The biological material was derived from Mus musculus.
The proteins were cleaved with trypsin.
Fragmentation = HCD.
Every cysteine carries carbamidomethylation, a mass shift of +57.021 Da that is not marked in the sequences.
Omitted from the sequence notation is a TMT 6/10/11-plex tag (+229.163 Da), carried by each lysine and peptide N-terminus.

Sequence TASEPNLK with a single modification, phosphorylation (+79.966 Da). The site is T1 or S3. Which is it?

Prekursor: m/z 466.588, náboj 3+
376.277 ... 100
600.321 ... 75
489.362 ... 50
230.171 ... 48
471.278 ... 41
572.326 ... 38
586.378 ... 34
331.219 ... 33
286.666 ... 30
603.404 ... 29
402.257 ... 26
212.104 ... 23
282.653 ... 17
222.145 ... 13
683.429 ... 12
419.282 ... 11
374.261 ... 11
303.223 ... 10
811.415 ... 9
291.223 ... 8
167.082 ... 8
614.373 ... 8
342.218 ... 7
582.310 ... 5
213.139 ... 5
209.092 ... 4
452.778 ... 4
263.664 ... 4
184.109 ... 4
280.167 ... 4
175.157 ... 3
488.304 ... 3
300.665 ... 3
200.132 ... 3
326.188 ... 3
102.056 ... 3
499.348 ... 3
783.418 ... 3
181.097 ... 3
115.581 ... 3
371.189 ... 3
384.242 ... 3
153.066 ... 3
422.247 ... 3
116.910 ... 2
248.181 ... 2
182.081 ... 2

b1 at 331.219 and b2 at 402.257 will fit S3 but will not fit T1. The modification sits at S3, so the peptide is TAS[Phospho]EPNLK.

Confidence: 0.99
Fragment matches: 102.06 (immonium E); 184.11 (internal-PN-CO); 212.10 (internal-PN); 230.17 (intact tag); 303.22 (a1); 331.22 (b1); 342.22 (y4-NH3++); 374.26 (a2); 376.28 (y1); 384.24 (b2-H2O); 402.26 (b2); 471.28 (b3-H3PO4); 489.36 (y2); 586.38 (y3-NH3); 600.32 (b4-H3PO4); 603.40 (y3); 683.43 (y4-NH3); 811.42 (b6-H3PO4)